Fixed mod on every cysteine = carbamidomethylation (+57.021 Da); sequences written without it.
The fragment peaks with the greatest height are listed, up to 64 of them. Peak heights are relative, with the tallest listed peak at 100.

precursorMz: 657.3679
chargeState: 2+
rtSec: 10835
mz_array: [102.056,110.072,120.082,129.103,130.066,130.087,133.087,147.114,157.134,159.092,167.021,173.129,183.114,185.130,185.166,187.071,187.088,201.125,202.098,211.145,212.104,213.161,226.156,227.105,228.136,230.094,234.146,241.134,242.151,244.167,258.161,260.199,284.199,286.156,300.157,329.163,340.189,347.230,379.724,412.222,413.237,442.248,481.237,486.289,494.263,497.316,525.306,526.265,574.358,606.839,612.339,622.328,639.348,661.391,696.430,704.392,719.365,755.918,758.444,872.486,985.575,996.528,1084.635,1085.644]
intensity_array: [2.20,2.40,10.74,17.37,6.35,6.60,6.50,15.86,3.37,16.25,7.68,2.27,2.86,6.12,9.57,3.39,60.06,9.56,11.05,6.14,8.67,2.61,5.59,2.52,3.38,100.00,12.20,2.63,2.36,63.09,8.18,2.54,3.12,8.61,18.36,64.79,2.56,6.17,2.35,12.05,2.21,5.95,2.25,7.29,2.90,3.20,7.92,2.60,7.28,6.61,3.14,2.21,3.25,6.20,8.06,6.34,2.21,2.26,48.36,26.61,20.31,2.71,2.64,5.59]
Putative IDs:
* [Carbamyl]-WVINPSGGLISK	0.99
Modified residues: carbamylation on the N-terminus; Formula: C60H96N16O17; Theoretical neutral mass: 1312.7139 Da; Precursor mass error: +5.6 ppm; Share of listed intensity explained: 59%; Bonds covered: 9 of 11
Peak identities: y1-H2O at 129.103 | y1-NH3 at 130.087 | y1 at 147.114 | immonium W at 159.092 | int(IS-CO) at 173.129 | int(IS-H2O) at 183.114 | int(VI-CO) at 185.166 | int(IS) at 201.125 | a1 at 202.098 | int(NP) at 212.104 | int(VI) at 213.161 | int(IN) at 228.136 | b1 at 230.094 | y2 at 234.146 | int(GLI) at 284.199 | b2 at 329.163 | y3 at 347.230 | y8(2+) at 379.724 | int(INPS) at 412.222 | b3 at 442.248 | int(PSGGLI) at 525.306 | y6 at 574.358 | y7 at 661.391 | y8 at 758.444 | y9 at 872.486 | y10 at 985.575 | y11 at 1084.635

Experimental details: The sample comes from Homo sapiens. Conditions of this sample: method: Q Exactive, LC-MS/MS. enzyme=trypsin. Precursors were fragmented using HCD.